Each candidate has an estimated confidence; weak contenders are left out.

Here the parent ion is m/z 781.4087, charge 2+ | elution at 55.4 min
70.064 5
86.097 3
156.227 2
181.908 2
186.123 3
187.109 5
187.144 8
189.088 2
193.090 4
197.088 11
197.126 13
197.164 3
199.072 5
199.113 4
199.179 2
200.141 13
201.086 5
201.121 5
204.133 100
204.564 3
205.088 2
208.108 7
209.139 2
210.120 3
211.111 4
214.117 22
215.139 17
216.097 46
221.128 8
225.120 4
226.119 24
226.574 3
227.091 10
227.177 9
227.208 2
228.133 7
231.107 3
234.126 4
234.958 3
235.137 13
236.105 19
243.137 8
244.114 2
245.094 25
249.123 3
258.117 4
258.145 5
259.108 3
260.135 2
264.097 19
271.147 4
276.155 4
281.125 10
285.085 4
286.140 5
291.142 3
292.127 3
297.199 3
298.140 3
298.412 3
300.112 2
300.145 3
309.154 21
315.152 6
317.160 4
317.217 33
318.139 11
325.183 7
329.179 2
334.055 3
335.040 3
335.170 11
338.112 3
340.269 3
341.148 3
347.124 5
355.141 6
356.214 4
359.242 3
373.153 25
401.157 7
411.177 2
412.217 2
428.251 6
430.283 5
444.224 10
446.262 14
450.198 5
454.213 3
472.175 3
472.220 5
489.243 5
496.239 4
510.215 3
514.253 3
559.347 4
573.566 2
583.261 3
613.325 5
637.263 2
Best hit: M[Oxidation]PQVSTETLLEIGK, 99%
Elemental formula: C67H116N16O24S
Calculated monoisotopic mass: 1560.8069 Da
Mass error: -2.6 ppm
Share of listed intensity explained: 36%
Bond coverage: 7 of 13
Stretches of unproven order: M1-P2, S5-L9, G13-K14
What each peak is: 204.133 y2+; 317.217 y3+; 245.094 b2+; 373.153 b3+; 309.154 b3-CH4SO+; 446.262 y4+; 444.224 a4+; 325.183 internal PQV; 428.251 y4-H2O+; 355.141 b3-H2O+; 187.109 y2-NH3+; 472.220 b4+; 70.064 P immonium; 356.214 internal LLE; 559.347 y5+; 86.097 L/I immonium; 454.213 b4-H2O+; 186.123 y2-H2O+; 412.217 internal PQVS

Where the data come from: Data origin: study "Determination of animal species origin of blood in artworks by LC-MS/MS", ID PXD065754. The sample: extract: tryptic peptide digest. Enzyme: trypsin. The peptides were measured on timsTOF HT.